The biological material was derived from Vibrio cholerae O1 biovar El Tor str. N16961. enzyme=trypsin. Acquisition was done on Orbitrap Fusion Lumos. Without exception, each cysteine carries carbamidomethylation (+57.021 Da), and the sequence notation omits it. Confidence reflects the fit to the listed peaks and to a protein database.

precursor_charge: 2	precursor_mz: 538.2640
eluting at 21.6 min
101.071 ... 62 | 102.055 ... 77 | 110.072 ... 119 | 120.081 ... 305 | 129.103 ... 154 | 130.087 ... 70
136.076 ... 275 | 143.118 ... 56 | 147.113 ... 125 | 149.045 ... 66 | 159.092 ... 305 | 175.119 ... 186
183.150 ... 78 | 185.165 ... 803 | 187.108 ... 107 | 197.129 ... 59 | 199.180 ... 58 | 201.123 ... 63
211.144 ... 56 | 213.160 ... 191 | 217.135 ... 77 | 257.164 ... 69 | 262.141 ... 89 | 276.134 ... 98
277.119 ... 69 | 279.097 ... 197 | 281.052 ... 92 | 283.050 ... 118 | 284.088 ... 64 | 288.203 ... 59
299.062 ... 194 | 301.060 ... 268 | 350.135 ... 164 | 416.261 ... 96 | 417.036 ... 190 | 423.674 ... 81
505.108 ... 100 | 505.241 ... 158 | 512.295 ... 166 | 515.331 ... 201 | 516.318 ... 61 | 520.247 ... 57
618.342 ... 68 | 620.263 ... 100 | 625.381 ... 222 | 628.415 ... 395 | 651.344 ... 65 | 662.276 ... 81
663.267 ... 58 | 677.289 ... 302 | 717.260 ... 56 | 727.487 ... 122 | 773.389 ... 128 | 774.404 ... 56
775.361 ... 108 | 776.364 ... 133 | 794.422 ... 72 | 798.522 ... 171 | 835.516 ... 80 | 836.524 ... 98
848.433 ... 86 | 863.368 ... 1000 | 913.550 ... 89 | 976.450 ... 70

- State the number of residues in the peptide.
  Its length is 9 residues.

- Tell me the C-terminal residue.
  Lysine (K).

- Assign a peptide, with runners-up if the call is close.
  VIWGN(+0.98)GWDK
Match confidence: 99%
Runners-up: none

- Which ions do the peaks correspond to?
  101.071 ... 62 [none] | 102.055 ... 77 [none] | 110.072 ... 119 [none] | 120.081 ... 305 [none] | 129.103 ... 154 [y1-H2O] | 130.087 ... 70 [y1-NH3]
136.076 ... 275 [none] | 143.118 ... 56 [none] | 147.113 ... 125 [y1] | 149.045 ... 66 [none] | 159.092 ... 305 [immonium W] | 175.119 ... 186 [none]
183.150 ... 78 [none] | 185.165 ... 803 [a2] | 187.108 ... 107 [none] | 197.129 ... 59 [none] | 199.180 ... 58 [none] | 201.123 ... 63 [none]
211.144 ... 56 [none] | 213.160 ... 191 [b2] | 217.135 ... 77 [none] | 257.164 ... 69 [none] | 262.141 ... 89 [y2] | 276.134 ... 98 [none]
277.119 ... 69 [none] | 279.097 ... 197 [none] | 281.052 ... 92 [none] | 283.050 ... 118 [none] | 284.088 ... 64 [none] | 288.203 ... 59 [none]
299.062 ... 194 [none] | 301.060 ... 268 [none] | 350.135 ... 164 [none] | 416.261 ... 96 [none] | 417.036 ... 190 [none] | 423.674 ... 81 [y7-NH3 2+]
505.108 ... 100 [none] | 505.241 ... 158 [y4] | 512.295 ... 166 [none] | 515.331 ... 201 [none] | 516.318 ... 61 [none] | 520.247 ... 57 [none]
618.342 ... 68 [none] | 620.263 ... 100 [y5] | 625.381 ... 222 [none] | 628.415 ... 395 [none] | 651.344 ... 65 [none] | 662.276 ... 81 [none]
663.267 ... 58 [none] | 677.289 ... 302 [y6] | 717.260 ... 56 [none] | 727.487 ... 122 [none] | 773.389 ... 128 [none] | 774.404 ... 56 [none]
775.361 ... 108 [none] | 776.364 ... 133 [none] | 794.422 ... 72 [none] | 798.522 ... 171 [none] | 835.516 ... 80 [none] | 836.524 ... 98 [none]
848.433 ... 86 [none] | 863.368 ... 1000 [y7] | 913.550 ... 89 [none] | 976.450 ... 70 [y8]

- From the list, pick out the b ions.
  b2.

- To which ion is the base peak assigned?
  The ion observed at m/z 863.368 is y7. It represents the last 7 residues (WGNGWDK), charge 1+.

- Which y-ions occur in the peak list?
  y1, y2, y4, y5, y6, y7 and y8.

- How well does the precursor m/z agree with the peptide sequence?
  Theory gives m/z 538.2640; the error is then 0.0 ppm.